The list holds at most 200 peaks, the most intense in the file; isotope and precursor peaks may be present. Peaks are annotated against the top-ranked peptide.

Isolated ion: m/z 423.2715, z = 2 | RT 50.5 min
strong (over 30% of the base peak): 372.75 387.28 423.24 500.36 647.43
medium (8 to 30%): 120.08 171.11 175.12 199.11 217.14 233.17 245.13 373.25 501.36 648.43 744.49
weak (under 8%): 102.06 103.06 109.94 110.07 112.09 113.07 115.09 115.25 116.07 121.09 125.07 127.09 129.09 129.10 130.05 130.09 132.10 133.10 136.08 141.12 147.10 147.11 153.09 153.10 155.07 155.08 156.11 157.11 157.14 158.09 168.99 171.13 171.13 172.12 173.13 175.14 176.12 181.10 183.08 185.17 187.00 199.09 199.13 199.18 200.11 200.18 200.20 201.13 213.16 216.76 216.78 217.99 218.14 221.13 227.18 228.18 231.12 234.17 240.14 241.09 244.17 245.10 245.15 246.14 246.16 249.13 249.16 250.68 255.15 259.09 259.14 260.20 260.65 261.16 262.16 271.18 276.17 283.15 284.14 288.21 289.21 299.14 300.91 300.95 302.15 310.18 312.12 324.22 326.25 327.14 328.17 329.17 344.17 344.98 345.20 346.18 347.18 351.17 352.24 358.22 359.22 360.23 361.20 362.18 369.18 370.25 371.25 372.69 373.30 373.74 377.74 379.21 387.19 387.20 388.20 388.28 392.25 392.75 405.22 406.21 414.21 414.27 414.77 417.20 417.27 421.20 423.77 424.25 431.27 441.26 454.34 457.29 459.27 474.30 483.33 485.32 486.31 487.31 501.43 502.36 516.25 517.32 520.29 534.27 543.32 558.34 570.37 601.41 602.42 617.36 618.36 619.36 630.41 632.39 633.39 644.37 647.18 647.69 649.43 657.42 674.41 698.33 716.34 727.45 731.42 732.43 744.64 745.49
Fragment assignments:
| m/z | ion |
|---|---|
| 112.09 | imm(R-NH3) |
| 120.08 | imm(F) |
| 121.09 | imm(F) iso1 |
| 157.11 | y1-H2O |
| 158.09 | y1-NH3 |
| 171.11 | a2 |
| 172.12 | a2 iso1 |
| 175.12 | y1 |
| 176.12 | y1 iso1 |
| 181.10 | b2-H2O |
| 199.11 | b2 |
| 200.11 | b2 iso1 |
| 217.14 | internal PF-CO |
| 218.14 | internal PF-CO iso1 |
| 233.17 | internal FI-CO |
| 234.17 | internal FI-CO iso1 |
| 245.13 | internal PF |
| 246.14 | internal PF iso1 |
| 250.68 | y4++ |
| 261.16 | internal FI |
| 262.16 | internal FI iso1 |
| 271.18 | y2-NH3 |
| 288.21 | y2 |
| 289.21 | y2 iso1 |
| 324.22 | y5++ |
| 326.25 | internal IVL |
| 328.17 | b3-H2O |
| 329.17 | b3-H2O iso1 |
| 346.18 | b3 |
| 347.18 | b3 iso1 |
| 358.22 | internal PFI |
| 359.22 | internal PFI iso1 |
| 370.25 | y3-NH3 |
| 372.75 | y6++ |
| 373.25 | y6++ iso1 |
| 387.28 | y3 |
| 388.28 | y3 iso1 |
| 414.27 | prec-H2O++ |
| 414.77 | prec-H2O++ iso1 |
| 431.27 | a4 |
| 441.26 | b4-H2O |
| 459.27 | b4 |
| 483.33 | y4-NH3 |
| 500.36 | y4 |
| 501.36 | y4 iso1 |
| 502.36 | y4 iso2 |
| 558.34 | b5 |
| 570.37 | internal PFIVL |
| 630.41 | y5-NH3 |
| 647.43 | y5 |
| 648.43 | y5 iso1 |
| 649.43 | y5 iso2 |
| 727.45 | y6-NH3 |
| 744.49 | y6 |
| 745.49 | y6 iso1 |
Hits:
1) TPFIVLR - 99%
PTMs: none | Monoisotopic mass: 844.5171 Da | Measured neutral mass: 844.528 Da
Likely also present: IVFPQLK/2 at m/z 422.77, with y1 147.11, b2 213.16, y2 260.20, b3 360.23, b4 457.29, y4 485.32, y5 632.39

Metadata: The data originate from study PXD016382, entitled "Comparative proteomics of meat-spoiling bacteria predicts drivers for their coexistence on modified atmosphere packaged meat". Recorded for this sample: material: bacterial cells; medium: meat simulation medium; time: exponential growth phase. Digestion was done with trypsin. Instrument and fragmentation method: Q Exactive HF-X, HCD.